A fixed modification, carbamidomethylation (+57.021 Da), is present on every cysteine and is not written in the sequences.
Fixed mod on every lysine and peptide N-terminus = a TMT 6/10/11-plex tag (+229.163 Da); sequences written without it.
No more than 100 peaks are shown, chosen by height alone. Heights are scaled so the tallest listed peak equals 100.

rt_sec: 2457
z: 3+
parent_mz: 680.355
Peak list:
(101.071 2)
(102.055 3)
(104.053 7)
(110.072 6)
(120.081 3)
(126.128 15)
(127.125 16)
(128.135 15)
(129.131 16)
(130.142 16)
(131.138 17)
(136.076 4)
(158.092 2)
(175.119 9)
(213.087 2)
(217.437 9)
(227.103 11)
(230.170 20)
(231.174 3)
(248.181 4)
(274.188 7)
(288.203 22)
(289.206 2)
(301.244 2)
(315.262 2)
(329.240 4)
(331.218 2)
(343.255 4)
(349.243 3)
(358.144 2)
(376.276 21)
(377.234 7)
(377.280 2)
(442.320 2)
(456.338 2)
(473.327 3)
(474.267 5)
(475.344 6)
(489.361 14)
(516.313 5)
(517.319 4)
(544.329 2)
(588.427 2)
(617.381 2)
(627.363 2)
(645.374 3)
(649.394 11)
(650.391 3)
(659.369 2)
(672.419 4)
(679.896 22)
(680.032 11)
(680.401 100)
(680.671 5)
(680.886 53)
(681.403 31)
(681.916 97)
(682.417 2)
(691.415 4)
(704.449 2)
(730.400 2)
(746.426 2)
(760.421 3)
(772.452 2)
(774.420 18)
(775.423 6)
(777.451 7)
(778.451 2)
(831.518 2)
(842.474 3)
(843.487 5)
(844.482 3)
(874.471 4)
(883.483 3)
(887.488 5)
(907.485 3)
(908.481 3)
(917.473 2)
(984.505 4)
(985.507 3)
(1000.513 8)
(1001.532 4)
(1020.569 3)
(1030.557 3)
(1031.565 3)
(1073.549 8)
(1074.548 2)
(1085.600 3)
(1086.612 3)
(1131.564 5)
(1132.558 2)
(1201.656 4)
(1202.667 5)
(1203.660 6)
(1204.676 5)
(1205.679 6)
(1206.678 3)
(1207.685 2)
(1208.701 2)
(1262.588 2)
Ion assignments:
101.07,immonium Q
102.06,immonium E
104.05,immonium M
126.13,reporter
127.13,reporter
128.14,reporter
129.13,reporter
130.14,reporter
131.14,reporter
230.17,intact tag
231.17,intact tag isotope
331.22,b(1)
358.14,int. PEM
376.28,y(1)
377.28,y(1) isotope
489.36,y(2)
544.33,b(3)
617.38,a(4)
627.36,b(4)-18
645.37,b(4)
649.39,y(3)
650.39,y(3) isotope
746.43,a(5)
760.42,y(4)-17
774.42,b(5)
775.42,b(5) isotope
777.45,y(4)
778.45,y(4) isotope
908.48,y(5)
1000.51,b(7)
1131.56,b(8)
1132.56,b(8) isotope
1262.59,b(9)
Top hit: TVNTEPEMMQCLK 0.99
Modified residues: only the fixed ones | Elemental formula: C80[13C]8H149N19[15N]2O27S3 | Cleavages seen: 10 of 12 | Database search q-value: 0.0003 | Neutral mass: 2038.043 Da | Residues whose order the peaks leave open: V2-N3, P6-E7

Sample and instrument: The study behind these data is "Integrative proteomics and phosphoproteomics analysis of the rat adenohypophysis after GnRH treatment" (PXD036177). This sample is of Rattus norvegicus origin. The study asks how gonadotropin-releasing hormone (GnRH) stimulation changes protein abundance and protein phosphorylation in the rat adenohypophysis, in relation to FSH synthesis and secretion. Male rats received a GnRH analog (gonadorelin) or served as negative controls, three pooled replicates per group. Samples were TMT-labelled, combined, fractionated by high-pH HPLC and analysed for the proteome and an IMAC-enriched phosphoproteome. Recorded for this sample: material: adenohypophysis; multiplexed conditions: negative control and GnRH (gonadorelin) treated. The peptides result from digestion with trypsin. MS2 spectra: HCD, acquired on Q Exactive HF.